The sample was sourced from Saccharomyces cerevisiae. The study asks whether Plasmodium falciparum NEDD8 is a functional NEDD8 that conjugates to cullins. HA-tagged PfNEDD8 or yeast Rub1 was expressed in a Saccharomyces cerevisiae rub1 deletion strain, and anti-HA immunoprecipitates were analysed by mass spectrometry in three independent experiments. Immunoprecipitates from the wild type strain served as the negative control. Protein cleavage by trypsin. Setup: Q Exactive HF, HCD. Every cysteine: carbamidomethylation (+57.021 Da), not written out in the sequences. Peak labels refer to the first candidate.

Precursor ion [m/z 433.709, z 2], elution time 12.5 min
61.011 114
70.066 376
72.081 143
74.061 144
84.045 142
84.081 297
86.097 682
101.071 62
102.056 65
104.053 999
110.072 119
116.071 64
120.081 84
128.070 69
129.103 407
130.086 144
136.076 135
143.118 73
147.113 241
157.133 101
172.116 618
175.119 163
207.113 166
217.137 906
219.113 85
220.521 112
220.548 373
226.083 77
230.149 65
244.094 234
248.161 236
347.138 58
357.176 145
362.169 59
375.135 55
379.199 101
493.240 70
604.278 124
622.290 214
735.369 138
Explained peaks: 147.113 y_1 +K, 248.161 y_2 +T, 379.199 y_3 +M, 493.240 y_4 +N, 622.290 y_5 +E, 735.369 y_6 +I, 129.103 y_1-H2O, 130.086 y_1-NH3, 230.149 y_2-H2O, 362.169 y_3-NH3, 604.278 y_5-H2O, 217.137 a_2, 226.083 EN-H2O internal, 244.094 EN internal, 347.138 NMT internal, 357.176 IEN internal, 375.135 ENM internal, 74.061 immonium T, 84.045 immonium E-H2O, 84.081 immonium K-NH3, 86.097 immonium L/I, 102.056 immonium E, 104.053 immonium M
Peptide matches:
1. MIENMTK 0.99
Formula: C35H63N9O12S2 | Cleavages seen: 6 of 6 | Taxon: Saccharomyces cerevisiae